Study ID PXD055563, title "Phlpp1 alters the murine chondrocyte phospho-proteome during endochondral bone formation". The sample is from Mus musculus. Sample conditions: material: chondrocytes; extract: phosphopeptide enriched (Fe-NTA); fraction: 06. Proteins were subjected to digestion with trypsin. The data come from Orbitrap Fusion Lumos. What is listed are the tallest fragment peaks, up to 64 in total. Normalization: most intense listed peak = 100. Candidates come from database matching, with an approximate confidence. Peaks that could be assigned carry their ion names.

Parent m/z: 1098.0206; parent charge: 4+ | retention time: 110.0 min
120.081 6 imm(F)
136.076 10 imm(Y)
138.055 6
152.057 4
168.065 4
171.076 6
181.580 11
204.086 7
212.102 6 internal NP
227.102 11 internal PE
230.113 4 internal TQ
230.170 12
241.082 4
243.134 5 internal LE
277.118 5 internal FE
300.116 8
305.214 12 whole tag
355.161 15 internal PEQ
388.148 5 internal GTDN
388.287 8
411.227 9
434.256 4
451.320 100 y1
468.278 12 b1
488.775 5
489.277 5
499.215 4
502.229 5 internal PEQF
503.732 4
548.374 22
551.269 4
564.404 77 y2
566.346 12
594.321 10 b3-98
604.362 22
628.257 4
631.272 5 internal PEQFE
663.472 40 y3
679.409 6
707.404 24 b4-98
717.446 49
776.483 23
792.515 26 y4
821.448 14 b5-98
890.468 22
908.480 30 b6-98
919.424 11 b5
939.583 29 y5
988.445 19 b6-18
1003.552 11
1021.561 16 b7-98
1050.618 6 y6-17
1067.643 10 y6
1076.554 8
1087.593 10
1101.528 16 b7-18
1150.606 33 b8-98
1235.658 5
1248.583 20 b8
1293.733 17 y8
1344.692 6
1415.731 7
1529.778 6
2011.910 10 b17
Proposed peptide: (+304.21)-YGS(+79.97)LNSLESTSSSGIGSYSTQMSGTDNPEQFEVLK(+304.21) [0.90]
Chemical formula: C172[13C]14H293N42[15N]4O71PS | Calculated monoisotopic mass: 4388.0540 Da | Precursor neutral mass: 4388.053 Da | Stretches of unproven order: G2-N5, S6-E8, S9-S17, Y18-N27, P28-E29